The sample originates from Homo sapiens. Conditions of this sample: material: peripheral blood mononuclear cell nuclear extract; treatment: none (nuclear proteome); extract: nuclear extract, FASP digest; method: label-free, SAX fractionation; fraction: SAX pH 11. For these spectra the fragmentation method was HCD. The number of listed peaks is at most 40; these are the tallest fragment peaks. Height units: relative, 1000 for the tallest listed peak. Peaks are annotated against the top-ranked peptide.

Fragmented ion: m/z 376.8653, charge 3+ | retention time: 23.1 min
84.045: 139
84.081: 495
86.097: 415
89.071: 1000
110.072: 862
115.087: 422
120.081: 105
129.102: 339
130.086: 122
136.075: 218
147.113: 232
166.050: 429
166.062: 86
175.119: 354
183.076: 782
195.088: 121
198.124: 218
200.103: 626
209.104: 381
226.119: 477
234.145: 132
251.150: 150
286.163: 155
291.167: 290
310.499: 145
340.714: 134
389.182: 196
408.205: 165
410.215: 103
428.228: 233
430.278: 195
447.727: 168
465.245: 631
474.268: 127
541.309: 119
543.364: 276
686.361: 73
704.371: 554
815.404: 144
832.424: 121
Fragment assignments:
147.113 → y(1)
234.145 → y(2)
291.167 → y(3)
428.228 → y(4)
541.309 → y(5)
704.371 → y(6)
832.424 → y(7)
465.245 → y(8)++
310.499 → y(8)+++
200.103 → b(2)
129.102 → y(1)-H2O
130.086 → y(1)-NH3
410.215 → y(4)-H2O
686.361 → y(6)-H2O
815.404 → y(7)-NH3
408.205 → y(7)-NH3++
183.076 → b(2)-NH3
195.088 → int. HG
198.124 → int. QP-CO
226.119 → int. QP
251.150 → int. LH
389.182 → int. PQY
84.045 → immonium Q-NH3
84.081 → immonium K-NH3
86.097 → immonium L/I
110.072 → immonium H
136.075 → immonium Y
Putative peptide: AQPQYLHGSK
Conf.: firm, 99%
Formula: C50H77N15O15
Theoretical neutral mass: 1127.5724 Da
Explained intensity: 68%
Cleavages seen: 8 of 9
Organism: Homo sapiens
Stretches of unproven order: A1-Q2